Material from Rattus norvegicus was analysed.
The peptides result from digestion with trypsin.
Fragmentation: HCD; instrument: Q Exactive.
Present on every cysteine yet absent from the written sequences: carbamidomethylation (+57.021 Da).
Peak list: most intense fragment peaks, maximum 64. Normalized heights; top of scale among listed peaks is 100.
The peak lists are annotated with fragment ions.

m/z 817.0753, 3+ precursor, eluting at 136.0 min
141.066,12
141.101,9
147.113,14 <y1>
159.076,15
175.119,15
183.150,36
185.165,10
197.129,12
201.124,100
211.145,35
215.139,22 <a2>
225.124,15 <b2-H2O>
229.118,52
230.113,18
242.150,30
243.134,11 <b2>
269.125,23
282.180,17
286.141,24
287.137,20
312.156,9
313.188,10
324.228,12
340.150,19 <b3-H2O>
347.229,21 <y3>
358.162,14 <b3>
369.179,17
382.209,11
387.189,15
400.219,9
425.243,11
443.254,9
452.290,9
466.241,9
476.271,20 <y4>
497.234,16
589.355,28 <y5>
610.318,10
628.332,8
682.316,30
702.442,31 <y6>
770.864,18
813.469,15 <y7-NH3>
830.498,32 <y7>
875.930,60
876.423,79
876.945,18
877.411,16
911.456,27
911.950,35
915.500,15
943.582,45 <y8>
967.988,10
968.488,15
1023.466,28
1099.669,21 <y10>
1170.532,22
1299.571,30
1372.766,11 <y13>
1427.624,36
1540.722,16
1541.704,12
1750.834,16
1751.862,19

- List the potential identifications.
  ELDLSNNCMGDTGVLQLLESLK
Probability correct: 0.90